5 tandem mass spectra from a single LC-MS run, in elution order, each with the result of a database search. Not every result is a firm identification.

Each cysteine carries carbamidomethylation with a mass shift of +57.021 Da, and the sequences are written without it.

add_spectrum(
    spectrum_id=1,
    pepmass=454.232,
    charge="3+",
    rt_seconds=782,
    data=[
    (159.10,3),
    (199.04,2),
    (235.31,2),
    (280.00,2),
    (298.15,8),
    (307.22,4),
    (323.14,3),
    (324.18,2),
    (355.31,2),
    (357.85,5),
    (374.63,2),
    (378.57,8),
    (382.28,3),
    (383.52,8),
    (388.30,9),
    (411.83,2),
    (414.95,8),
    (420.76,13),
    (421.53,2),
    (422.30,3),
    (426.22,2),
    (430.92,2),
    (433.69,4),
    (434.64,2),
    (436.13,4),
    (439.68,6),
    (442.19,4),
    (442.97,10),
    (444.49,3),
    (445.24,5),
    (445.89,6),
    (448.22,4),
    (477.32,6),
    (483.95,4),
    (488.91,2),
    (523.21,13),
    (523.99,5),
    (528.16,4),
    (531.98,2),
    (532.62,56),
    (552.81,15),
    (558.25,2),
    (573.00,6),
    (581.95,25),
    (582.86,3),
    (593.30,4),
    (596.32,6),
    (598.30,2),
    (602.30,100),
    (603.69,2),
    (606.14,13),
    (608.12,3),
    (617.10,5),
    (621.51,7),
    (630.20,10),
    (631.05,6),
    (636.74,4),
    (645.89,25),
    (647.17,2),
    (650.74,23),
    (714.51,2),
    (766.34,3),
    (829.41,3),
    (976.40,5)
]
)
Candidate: not identified

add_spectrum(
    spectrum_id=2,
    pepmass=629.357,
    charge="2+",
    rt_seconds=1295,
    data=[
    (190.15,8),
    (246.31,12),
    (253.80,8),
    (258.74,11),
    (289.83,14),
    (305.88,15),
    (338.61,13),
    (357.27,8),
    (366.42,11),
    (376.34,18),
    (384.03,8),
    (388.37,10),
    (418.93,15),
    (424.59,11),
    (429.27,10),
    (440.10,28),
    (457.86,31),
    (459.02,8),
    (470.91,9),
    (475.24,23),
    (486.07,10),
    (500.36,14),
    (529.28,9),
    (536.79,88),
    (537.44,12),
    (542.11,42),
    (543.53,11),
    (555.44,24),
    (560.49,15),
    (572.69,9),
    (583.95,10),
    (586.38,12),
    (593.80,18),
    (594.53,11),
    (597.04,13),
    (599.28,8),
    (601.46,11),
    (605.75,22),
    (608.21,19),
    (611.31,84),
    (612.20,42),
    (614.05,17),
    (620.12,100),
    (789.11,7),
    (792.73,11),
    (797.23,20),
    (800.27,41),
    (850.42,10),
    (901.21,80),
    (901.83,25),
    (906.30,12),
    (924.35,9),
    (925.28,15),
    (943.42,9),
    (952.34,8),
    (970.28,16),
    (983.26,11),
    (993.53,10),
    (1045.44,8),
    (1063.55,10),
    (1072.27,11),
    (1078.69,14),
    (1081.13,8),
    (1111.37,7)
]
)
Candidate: VGTVTPDVATAVK
Certainty: tentative
Matched peaks: 800.27 -> y8, 901.21 -> y9, 357.27 -> b4, 457.86 -> b5, 1111.37 -> b12, 542.11 -> y11-H2O++, 440.10 -> b5-H2O, 620.12 -> parent-H2O++, 459.02 -> b5 iso1

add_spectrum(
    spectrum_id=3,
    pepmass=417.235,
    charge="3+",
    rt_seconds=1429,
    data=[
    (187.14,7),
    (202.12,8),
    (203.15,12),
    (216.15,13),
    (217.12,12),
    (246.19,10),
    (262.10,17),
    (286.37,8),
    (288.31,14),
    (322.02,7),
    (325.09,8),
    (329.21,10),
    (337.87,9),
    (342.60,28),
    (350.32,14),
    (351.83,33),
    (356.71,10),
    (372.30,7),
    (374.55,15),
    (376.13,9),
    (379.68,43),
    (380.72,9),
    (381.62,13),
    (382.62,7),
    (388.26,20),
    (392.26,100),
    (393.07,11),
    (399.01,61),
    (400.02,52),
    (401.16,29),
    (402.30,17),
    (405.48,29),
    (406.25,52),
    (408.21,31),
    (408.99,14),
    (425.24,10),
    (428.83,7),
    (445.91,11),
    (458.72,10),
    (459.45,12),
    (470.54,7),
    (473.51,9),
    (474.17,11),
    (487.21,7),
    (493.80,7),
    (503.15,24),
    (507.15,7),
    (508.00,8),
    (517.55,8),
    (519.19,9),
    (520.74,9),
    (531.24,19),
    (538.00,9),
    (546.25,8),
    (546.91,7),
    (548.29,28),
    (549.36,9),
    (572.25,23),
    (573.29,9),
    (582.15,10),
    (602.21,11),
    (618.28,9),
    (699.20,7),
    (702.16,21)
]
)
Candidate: ASKAESQFLIR
Certainty: doubtful
Other possibilities: VYKTGNLVEAR (doubtful)
Matched peaks (top candidate): 548.29 -> y4, 546.25 -> y9++, 487.21 -> b5, 702.16 -> b7, 351.83 -> b7++, 425.24 -> b8++, 549.36 -> y4 iso1

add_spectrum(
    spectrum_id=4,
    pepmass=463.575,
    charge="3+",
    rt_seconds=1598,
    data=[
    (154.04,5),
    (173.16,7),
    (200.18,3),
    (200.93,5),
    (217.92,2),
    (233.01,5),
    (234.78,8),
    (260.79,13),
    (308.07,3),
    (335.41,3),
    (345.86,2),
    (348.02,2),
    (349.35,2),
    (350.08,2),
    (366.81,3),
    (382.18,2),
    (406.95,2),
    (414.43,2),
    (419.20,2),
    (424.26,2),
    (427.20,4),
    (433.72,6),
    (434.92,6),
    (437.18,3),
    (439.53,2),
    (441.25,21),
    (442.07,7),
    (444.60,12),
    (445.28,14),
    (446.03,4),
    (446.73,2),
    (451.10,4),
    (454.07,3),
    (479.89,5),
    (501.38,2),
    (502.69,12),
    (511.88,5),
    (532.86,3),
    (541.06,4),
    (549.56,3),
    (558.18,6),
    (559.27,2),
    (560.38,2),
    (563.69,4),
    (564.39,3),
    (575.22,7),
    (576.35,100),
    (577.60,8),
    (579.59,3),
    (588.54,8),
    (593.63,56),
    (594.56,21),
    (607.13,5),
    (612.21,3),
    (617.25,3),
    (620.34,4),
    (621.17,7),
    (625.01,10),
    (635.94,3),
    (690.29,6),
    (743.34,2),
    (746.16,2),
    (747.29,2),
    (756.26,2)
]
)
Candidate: none found

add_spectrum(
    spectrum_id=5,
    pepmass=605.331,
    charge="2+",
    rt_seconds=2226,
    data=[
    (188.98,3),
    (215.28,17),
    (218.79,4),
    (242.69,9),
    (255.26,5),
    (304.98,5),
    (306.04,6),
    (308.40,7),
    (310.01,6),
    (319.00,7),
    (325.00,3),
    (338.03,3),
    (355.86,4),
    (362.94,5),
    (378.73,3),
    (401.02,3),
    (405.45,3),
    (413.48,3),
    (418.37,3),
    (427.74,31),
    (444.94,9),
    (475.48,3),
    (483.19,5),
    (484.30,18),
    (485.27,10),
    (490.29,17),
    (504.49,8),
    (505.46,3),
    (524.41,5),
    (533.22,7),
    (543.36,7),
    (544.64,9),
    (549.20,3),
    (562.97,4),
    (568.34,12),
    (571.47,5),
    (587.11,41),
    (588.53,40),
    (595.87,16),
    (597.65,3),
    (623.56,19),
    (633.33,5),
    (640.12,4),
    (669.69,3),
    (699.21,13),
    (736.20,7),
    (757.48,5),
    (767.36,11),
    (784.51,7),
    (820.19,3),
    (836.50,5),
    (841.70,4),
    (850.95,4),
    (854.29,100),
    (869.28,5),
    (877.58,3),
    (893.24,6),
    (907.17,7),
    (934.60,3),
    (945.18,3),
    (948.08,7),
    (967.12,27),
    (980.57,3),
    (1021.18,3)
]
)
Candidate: no reliable match

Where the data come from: Cleaved with trypsin. The peptide ions were fragmented by CID; the mass spectrometer was LTQ Orbitrap. Low-resolution MS/MS; allow 0.5 m/z on fragment masses.